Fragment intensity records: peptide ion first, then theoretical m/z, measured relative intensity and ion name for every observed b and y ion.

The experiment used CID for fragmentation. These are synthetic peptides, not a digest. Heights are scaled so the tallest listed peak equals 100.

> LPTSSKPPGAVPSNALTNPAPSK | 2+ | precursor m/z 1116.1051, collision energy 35
331.198:3 (y3)
399.224:2 (b4)
486.256:5 (b5)
499.287:7 (y5)
550.291:1 (y11++)
613.330:3 (y6)
614.351:37 (b6)
711.404:2 (b7)
712.381:1 (y15++)
714.378:3 (y7)
809.433:16 (y17++)
827.462:3 (y8)
865.478:1 (b9)
866.965:1 (b18++)
873.481:7 (y18++)
898.499:2 (y9)
936.515:5 (b10)
951.010:3 (b20++)
960.513:7 (y20++)
1011.037:6 (y21++)
1012.542:3 (y10)
1035.583:21 (b11)
1043.052:2 (b22++)
1059.563:5 (y22++)
1099.574:5 (y11)
1196.627:33 (y12)
1295.695:7 (y13)
1333.711:1 (b14)
1366.733:2 (y14)
1404.748:2 (b15)
1423.754:8 (y15)
1517.832:3 (b16)
1520.807:10 (y16)
1617.859:100 (y17)
1618.880:89 (b17)
1732.923:8 (b18)
1745.954:1 (y18)
1901.013:5 (b20)

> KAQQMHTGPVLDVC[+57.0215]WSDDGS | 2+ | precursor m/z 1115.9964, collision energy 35
456.257:4 (b4)
480.157:5 (y5)
587.297:6 (b5)
653.832:4 (b12++)
666.237:14 (y6)
703.366:6 (b13++)
724.356:22 (b6)
783.382:11 (b14++)
822.852:13 (y15++)
825.404:18 (b7)
826.267:30 (y7)
876.421:42 (b15++)
882.425:15 (b8)
888.372:6 (y16++)
919.937:18 (b16++)
925.336:19 (y8)
952.401:3 (y17++)
977.451:42 (b17++)
979.478:5 (b9)
1016.430:6 (y18++)
1034.964:100 (b18++)
1040.363:6 (y9)
1051.949:27 (y19++)
1063.475:26 (b19++)
1078.546:33 (b10)
1153.447:5 (y10)
1191.630:32 (b11)
1306.657:56 (b12)
1349.568:7 (y12)
1405.726:52 (b13)
1406.589:28 (y13)
1507.637:12 (y14)
1565.756:15 (b14)
1644.696:7 (y15)
1751.836:3 (b15)
1775.736:2 (y16)
1903.795:1 (y17)

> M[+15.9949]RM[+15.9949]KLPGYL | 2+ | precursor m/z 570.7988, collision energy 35
290.141:1 (b4++)
295.165:12 (y2)
304.144:2 (b2)
352.187:2 (y3)
395.209:3 (b6++)
423.720:6 (b7++)
449.239:100 (y4)
451.179:3 (b3)
497.281:2 (y8++)
505.252:71 (b8++)
562.324:16 (y5)
579.274:4 (b4)
692.358:84 (b5)
846.432:3 (b7)

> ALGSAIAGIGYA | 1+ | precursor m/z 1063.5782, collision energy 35
423.224:1 (y4)
480.245:3 (y5)
513.303:6 (b6)
551.282:13 (y6)
584.340:14 (b7)
641.362:38 (b8)
664.366:8 (y7)
735.404:7 (y8)
754.446:73 (b9)
811.467:29 (b10)
822.436:2 (y9)
879.457:7 (y10)
974.531:100 (b11)
992.541:2 (y11)

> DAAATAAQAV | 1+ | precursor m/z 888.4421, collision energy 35
430.193:3 (b5)
501.230:11 (b6)
560.304:2 (y6)
572.267:24 (b7)
631.341:2 (y7)
700.326:33 (b8)
702.378:2 (y8)
771.363:100 (b9)

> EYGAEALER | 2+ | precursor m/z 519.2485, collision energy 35
175.119:12 (y1)
293.113:6 (b2)
304.162:68 (y2)
309.166:1 (y5++)
344.685:2 (y6++)
373.196:13 (y7++)
417.246:61 (y3)
421.172:3 (b4)
454.727:5 (y8++)
488.283:100 (y4)
550.214:3 (b5)
617.325:82 (y5)
621.251:2 (b6)
688.362:9 (y6)
734.336:2 (b7)
745.384:34 (y7)
863.378:2 (b8)

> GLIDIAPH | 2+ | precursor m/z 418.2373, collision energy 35
156.077:6 (y1)
171.113:19 (b2)
219.129:1 (y4++)
253.130:13 (y2)
284.197:32 (b3)
324.167:48 (y3)
333.184:92 (y6++)
389.727:11 (y7++)
399.224:66 (b4)
437.251:25 (y4)
512.308:45 (b5)
552.278:100 (y5)
583.345:12 (b6)
665.362:56 (y6)

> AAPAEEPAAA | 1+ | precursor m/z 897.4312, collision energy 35
329.182:12 (y4)
440.214:2 (b5)
458.225:4 (y5)
569.257:48 (b6)
587.267:3 (y6)
666.309:7 (b7)
737.346:18 (b8)
755.357:96 (y8)
808.384:100 (b9)
826.394:2 (y9)

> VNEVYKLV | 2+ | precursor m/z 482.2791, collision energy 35
214.119:38 (b2)
231.170:22 (y2)
261.668:13 (y4++)
343.161:48 (b3)
359.265:24 (y3)
367.198:5 (b6++)
423.740:40 (b7++)
432.745:12 (y7++)
442.230:40 (b4)
522.329:100 (y4)
605.293:15 (b5)
621.397:49 (y5)
733.388:28 (b6)
750.440:70 (y6)
846.472:62 (b7)
864.483:10 (y7)

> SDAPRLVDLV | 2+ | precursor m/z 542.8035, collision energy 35
203.066:8 (b2)
274.103:21 (b3)
371.156:2 (b4)
406.255:100 (y7++)
441.774:47 (y8++)
484.264:7 (b9++)
714.451:12 (y6)
811.504:64 (y7)
882.541:11 (y8)

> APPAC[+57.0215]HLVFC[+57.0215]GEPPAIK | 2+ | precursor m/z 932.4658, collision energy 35
266.150:2 (b3)
331.234:2 (y3)
337.187:2 (b4)
428.287:6 (y4)
497.218:6 (b5)
525.340:77 (y5)
634.277:8 (b6)
654.382:3 (y6)
684.361:2 (y12++)
711.404:11 (y7)
718.826:7 (b13++)
747.361:23 (b7)
764.376:6 (y13++)
767.352:12 (b14++)
799.895:1 (y14++)
802.871:9 (b15++)
846.429:37 (b8)
848.421:46 (y15++)
859.413:26 (b16++)
871.434:17 (y8)
896.947:64 (y16++)
993.497:16 (b9)
1018.503:44 (y9)
1117.571:34 (y10)
1153.528:11 (b10)
1210.550:5 (b11)
1230.655:19 (y11)
1339.592:100 (b12)
1367.714:19 (y12)
1436.645:4 (b13)
1527.745:7 (y13)
1598.782:20 (y14)
1604.735:3 (b15)
1695.835:20 (y15)
1717.819:2 (b16)

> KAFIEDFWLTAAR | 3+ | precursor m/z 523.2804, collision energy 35
159.100:5 (y3++)
175.119:6 (y1)
200.139:1 (b2)
209.624:4 (y4++)
246.156:8 (y2)
266.166:11 (y5++)
295.171:1 (b5++)
317.193:28 (y3)
347.208:3 (b3)
359.206:15 (y6++)
418.241:100 (y4)
426.219:5 (b7++)
432.740:4 (y7++)
460.292:16 (b4)
490.253:2 (y8++)
531.325:41 (y5)
554.775:2 (y9++)
575.800:76 (b9++)
589.334:8 (b5)
626.324:30 (b10++)
661.843:7 (b11++)
684.851:1 (y11++)
697.361:5 (b12++)
704.361:15 (b6)
717.404:6 (y6)
851.430:34 (b7)
1037.509:19 (b8)
1150.593:2 (b9)